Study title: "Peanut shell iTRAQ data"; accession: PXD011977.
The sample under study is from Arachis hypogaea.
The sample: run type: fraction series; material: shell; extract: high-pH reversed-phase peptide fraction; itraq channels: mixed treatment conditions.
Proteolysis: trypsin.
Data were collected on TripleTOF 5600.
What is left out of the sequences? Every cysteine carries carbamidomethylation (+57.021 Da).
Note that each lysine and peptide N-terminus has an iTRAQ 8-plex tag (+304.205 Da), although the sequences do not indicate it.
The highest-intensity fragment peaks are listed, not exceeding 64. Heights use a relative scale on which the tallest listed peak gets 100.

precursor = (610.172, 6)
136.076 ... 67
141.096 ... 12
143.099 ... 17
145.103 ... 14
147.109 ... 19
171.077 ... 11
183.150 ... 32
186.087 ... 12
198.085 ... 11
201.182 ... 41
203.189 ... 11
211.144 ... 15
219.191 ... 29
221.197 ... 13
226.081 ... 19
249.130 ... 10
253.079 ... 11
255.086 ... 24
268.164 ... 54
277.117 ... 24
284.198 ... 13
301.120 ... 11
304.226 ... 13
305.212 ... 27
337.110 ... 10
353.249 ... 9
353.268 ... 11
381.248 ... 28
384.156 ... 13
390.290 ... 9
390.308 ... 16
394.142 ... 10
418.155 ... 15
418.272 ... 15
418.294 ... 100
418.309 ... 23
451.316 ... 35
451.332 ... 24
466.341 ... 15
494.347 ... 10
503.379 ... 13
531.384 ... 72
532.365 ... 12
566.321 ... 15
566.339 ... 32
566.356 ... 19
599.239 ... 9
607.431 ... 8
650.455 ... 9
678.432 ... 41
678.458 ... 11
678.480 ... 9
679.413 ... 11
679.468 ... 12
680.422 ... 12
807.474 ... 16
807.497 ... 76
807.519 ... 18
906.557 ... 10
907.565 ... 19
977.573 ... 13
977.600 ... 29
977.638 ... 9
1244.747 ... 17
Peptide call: LLFEVAPLGLLIENAGGYSTDGQQSVLDK
Match confidence: high, 90%
Not ruled out: none close
PTMs: only the fixed ones; Calculated monoisotopic mass: 3654.9970 Da; Intensity explained: 46%; Bond coverage: 9 of 28; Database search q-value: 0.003; Observed mass: 3654.988 Da; Stretches of unproven order: P7-G9, L10-L27
Annotation: imm. Y = 136.076; AGG internal = 186.087; VAP internal = 268.164; LGL internal = 284.198; cleaved tag = 305.212; VAPL internal = 381.248; a_1 = 390.308; b_1 = 418.294; y_1 = 451.316; a_2 = 503.379; b_2 = 531.384; y_2 = 566.339; a_3 = 650.455; b_3 = 678.458; b_4 = 807.497; b_5 = 906.557; b_6 = 977.600; b_9 = 1244.747